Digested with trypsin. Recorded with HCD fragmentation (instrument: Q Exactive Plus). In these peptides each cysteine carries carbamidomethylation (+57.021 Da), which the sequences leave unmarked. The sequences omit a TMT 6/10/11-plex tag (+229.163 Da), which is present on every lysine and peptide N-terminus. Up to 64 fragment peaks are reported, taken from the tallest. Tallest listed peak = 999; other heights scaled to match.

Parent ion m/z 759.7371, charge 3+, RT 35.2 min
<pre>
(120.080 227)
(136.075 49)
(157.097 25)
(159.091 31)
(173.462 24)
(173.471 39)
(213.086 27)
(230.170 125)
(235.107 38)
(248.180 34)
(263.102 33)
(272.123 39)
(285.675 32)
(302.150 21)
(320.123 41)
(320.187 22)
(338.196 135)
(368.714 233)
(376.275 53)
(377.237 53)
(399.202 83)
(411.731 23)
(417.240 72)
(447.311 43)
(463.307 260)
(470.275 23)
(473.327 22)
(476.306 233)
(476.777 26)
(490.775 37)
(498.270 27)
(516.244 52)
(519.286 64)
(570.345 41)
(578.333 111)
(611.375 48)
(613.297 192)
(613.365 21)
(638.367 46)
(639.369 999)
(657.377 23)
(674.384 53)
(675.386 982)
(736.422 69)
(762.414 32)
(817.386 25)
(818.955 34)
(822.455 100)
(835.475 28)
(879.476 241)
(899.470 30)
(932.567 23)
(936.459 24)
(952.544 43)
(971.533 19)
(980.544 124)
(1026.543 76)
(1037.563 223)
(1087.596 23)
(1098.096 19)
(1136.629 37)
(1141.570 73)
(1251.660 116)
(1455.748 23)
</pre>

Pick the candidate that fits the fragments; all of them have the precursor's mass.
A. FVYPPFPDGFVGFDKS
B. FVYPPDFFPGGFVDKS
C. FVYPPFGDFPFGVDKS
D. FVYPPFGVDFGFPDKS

Answer: D
Number of matched b and y ions: 7 for A, 6 for B, 8 for C and 18 for D.

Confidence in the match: near certain, 99%
Peak labels: 463.31 = y2+, 578.33 = y3+, 675.39 = y4+, 338.20 = y4++, 822.46 = y5+, 411.73 = y5++, 879.48 = y6+, 1026.54 = y7+, 1141.57 = y8+, 377.24 = b1+, 476.31 = b2+, 639.37 = b3+, 736.42 = b4+, 980.54 = b6+, 1037.56 = b7+, 1136.63 = b8+, 1251.66 = b9+, 1455.75 = b11+, 657.38 = y4-H2O+, 611.38 = a3+, 952.54 = a6+, 157.10 = internal-GV, 213.09 = internal-PD, 235.11 = internal-DF-CO, 263.10 = internal-DF, 272.12 = internal-GVD, 302.15 = internal-PFG, 320.12 = internal-DFG, 399.20 = internal-PPFG, 498.27 = internal-PPFGV, 516.24 = internal-PFGVD, 570.35 = internal-PDK, 613.30 = internal-PPFGVD, 120.08 = Imm-F, 136.08 = Imm-Y, 230.17 = cleaved tag